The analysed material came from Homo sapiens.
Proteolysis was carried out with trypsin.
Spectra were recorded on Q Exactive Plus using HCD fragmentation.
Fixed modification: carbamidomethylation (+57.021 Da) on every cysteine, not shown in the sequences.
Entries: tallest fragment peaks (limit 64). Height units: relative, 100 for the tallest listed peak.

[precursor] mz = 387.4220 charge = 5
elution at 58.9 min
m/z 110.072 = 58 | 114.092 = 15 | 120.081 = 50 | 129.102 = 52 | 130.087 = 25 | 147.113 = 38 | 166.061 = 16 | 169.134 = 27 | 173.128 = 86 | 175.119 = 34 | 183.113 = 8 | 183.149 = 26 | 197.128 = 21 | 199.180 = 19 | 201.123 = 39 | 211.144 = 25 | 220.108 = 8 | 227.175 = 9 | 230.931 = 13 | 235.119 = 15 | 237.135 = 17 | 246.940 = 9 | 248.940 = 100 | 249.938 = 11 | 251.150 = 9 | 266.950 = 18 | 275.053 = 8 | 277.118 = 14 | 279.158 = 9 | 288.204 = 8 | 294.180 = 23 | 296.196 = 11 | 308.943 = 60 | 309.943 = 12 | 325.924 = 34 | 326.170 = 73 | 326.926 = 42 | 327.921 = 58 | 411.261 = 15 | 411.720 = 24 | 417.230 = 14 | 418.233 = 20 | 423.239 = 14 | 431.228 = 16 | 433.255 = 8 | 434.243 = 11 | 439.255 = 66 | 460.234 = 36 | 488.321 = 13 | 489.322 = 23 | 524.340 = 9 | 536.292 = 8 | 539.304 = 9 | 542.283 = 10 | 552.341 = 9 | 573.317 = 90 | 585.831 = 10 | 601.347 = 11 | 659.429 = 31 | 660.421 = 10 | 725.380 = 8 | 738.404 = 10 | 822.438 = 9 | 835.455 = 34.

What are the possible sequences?
LPLDINPVVHPHGHIFK [very strong, 99%]

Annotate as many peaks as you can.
[(147.113, "y1+"), (294.180, "y2+"), (601.347, "y5+"), (201.123, "y5+++"), (738.404, "y6+"), (835.455, "y7+"), (418.233, "y7++"), (279.158, "y7+++"), (536.292, "y9++"), (585.831, "y10++"), (423.239, "y11+++"), (211.144, "b2+"), (439.255, "b4+"), (552.341, "b5+"), (129.102, "y1-H2O+"), (130.087, "y1-NH3+"), (183.149, "a2+"), (411.261, "a4+"), (524.340, "a5+"), (296.196, "internal PVV"), (326.170, "internal PLD"), (433.255, "internal PVVH"), (542.283, "internal PHGHI"), (110.072, "imm(H)"), (120.081, "imm(F)")]

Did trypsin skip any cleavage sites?
No.